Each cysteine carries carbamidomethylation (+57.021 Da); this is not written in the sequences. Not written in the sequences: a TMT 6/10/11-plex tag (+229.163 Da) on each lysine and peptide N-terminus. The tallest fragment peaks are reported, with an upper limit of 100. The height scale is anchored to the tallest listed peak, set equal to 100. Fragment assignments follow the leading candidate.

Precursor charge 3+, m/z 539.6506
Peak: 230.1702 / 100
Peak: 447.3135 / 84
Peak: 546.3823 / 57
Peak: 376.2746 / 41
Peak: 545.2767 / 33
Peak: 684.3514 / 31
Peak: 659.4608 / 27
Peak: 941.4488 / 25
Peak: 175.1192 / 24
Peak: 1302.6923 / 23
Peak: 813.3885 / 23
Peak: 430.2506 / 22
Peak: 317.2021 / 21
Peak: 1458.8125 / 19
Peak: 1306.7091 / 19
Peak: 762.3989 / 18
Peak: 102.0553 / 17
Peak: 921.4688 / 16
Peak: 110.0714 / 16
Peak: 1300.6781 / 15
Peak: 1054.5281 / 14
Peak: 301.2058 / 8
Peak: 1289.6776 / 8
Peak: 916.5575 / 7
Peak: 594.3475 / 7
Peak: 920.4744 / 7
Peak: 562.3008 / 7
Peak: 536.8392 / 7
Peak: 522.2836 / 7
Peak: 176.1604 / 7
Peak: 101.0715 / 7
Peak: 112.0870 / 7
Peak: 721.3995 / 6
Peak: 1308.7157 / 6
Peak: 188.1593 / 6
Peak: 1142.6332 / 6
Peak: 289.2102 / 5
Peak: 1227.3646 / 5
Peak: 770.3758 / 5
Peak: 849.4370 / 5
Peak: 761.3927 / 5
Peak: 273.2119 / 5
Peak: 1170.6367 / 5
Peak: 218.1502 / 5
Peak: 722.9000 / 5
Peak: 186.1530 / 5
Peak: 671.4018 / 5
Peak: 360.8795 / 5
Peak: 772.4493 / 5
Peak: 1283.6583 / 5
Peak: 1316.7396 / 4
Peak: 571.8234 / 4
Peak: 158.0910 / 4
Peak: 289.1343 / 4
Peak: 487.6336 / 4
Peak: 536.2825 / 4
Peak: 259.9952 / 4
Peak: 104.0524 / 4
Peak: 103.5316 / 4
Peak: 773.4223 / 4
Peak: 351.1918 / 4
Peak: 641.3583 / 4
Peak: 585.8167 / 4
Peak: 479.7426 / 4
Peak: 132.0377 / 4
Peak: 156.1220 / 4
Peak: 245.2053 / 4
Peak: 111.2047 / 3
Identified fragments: {"imm Q": 101.07, "imm E": 102.06, "imm R-17": 112.09, "tag ion": 230.17, "a1": 273.21, "b1": 301.21, "b4(2+)": 351.19, "y1": 376.27, "b2": 430.25, "y2": 447.31, "b6(2+)": 479.74, "b7(2+)": 536.28, "y7(2+)": 536.84, "b3": 545.28, "y3": 546.38, "b8(2+)": 585.82, "y8(2+)": 594.35, "y4": 659.46, "b4-17": 684.35, "b5-17": 813.39, "y6": 916.56, "b6-17": 941.45, "b7-17": 1054.53, "a8": 1142.63, "b8": 1170.64, "y9": 1316.74}
Best hit: AEDREQLVAK
Assignment confidence: confident, 99%
Elemental formula: C64[13C]8H123N17[15N]2O22
Precursor mass error: +0.0 ppm
Explained intensity: 62%
Protein: Dehydrogenase/reductase SDR family member 2, mitochondrial (DHRS2, Q13268)
Neutral mass: 1615.930 Da
Residues whose order the peaks leave open: E5-Q6

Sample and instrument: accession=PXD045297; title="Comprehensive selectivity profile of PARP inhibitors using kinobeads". Source organism: Homo sapiens. The proteins had been digested by trypsin.